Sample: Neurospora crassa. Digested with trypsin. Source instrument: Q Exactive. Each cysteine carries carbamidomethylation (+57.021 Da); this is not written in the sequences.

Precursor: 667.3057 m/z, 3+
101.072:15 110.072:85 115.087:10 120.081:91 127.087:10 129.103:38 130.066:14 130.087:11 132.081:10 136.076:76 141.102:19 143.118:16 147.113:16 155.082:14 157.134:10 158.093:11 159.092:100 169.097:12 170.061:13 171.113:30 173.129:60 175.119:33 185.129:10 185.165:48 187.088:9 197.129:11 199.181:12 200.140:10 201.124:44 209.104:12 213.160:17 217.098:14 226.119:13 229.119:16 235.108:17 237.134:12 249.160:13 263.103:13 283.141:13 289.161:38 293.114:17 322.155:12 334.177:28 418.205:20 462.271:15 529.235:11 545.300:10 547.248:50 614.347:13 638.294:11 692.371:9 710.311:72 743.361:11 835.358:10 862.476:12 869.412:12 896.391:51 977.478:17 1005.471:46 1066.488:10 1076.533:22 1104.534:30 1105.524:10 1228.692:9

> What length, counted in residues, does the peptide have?
16 residues.

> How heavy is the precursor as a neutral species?
1998.895 Da; that is (m/z − 1.00728) times 3.

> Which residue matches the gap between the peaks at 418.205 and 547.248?
The gap comes to 129.043. The residue that fits is glutamate (E), residue mass 129.043.

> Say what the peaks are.
159.092 = immonium W | 120.081 = immonium F | 136.076 = immonium Y | 710.311 = y5 | 896.391 = y6 | 547.248 = y4 | 1005.471 = b9 | 201.124 = int EV-CO | 289.161 = y2 | 175.119 = y1 | 1104.534 = b10 | 171.113 = int VA | 1076.533 = a10 | 418.205 = y3 | 235.108 = a2 | 293.114 = int YE | 229.119 = int EV | 143.118 = int VA-CO | 263.103 = b2 | 869.412 = y14++ | 529.235 = y4-H2O | 158.093 = y1-NH3 | 835.358 = b7 | 1066.488 = y8

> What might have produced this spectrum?
FDTADREVAVWYEENR
Confidence in the match: high, 90%

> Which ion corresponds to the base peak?
The identity of the m/z 159.092 peak is immonium W: the immonium ion of tryptophan.

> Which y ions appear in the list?
y1, y2, y3, y4, y5, y6, y8 and y14.

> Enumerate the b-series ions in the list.
b2, b7, b9 and b10.